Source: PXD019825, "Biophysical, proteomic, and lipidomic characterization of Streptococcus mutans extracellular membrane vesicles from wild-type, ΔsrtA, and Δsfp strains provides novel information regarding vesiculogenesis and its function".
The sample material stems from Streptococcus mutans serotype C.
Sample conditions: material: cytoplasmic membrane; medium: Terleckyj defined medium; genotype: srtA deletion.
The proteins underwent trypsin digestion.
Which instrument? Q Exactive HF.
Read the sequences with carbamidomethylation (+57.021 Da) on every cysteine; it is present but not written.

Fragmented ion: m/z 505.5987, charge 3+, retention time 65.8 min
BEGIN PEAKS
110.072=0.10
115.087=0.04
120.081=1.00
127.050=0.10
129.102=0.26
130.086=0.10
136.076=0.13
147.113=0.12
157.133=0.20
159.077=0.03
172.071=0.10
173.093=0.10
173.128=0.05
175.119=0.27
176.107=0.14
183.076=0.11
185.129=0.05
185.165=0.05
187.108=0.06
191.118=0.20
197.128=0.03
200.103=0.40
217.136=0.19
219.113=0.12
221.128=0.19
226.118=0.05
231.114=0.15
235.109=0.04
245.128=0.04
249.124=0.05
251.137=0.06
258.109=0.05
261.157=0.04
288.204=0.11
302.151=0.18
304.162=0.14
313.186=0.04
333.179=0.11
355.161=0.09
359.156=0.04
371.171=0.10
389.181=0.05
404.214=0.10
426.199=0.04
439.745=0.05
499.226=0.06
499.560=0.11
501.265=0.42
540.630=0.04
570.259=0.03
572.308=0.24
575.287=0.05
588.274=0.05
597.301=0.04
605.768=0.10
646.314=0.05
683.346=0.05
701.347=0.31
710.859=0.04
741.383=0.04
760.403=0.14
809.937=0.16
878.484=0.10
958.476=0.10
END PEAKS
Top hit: AQIPFGSIEAPAGEK
Assignment confidence: secure
Molecular formula: C68H107N17O22
Precursor error: -2.2 ppm
Explained intensity: 50%
Bond coverage: 9 of 14
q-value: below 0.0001
Protein: Nitroreductase family protein (IGS65_006525, A0AAX1K0X5)
Position in protein: 172-186
Order taken from the database: A1-Q2, P4-F5, G6-I8, G13-E14
Matched peaks: 120.081 F immonium, 129.102 y1-H2O+, 130.086 y1-NH3+, 147.113 y1+, 183.076 b2-NH3+, 200.103 b2+, 226.118 internal PAG, 245.128 internal PF, 251.137 y5++, 258.109 internal AGE, 302.151 internal PFG, 313.186 b3+, 333.179 y3+, 355.161 internal PAGE, 389.181 internal PFGS, 404.214 y4+, 501.265 y5+, 572.308 y6+, 597.301 b6-NH3+, 683.346 b7-H2O+, 701.347 y7+, 958.476 y10+